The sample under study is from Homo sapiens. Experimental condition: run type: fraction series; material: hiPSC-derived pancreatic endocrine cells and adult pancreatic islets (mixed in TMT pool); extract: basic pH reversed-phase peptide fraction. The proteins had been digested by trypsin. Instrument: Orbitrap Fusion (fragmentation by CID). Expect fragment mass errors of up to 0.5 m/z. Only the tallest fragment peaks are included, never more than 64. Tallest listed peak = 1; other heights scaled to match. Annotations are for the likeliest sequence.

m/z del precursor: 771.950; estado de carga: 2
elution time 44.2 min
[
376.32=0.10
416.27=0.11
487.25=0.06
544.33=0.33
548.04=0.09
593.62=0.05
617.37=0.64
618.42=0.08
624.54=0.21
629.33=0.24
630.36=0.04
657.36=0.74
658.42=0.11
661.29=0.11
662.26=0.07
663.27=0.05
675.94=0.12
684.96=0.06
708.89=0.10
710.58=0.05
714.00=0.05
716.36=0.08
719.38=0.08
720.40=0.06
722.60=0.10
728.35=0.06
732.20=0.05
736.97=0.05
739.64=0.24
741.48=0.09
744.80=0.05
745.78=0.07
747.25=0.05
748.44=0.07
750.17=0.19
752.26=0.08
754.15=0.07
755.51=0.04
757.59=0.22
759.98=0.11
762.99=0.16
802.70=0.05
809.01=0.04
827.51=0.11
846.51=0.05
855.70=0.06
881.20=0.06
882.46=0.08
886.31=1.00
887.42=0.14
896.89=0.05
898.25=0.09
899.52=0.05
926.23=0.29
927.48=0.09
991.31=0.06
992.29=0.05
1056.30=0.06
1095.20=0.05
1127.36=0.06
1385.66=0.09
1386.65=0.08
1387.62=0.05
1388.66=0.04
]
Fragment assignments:
* 376.32 = y(1) +K(+229.16)
* 629.33 = y(4) +PGV
* 487.25 = b(3) +(+229.16)-GTV
* 544.33 = b(4) +G
* 728.35 = b(6) +PS
* 741.48 = y(5)-NH3
* 710.58 = b(6)-H2O
* 762.99 = parent-H2O(2+)
* 630.36 = y(4) isotope
Ranking:
* (+229.16)-GTVGPSGEPGVK(+229.16) (0.90)
PTMs: a TMT 6/10/11-plex tag on the N-terminus and a TMT 6/10/11-plex tag on K12
Intensity explained: 14%
Backbone bonds with an ion: 5 of 11
From protein: Collagen alpha-1(XXVI) chain (COL26A1, Q96A83)
Protein positions: 338-349
Organism: Homo sapiens
Stretches of unproven order: G1-V3, P5-S6, G7-E8, P9-V11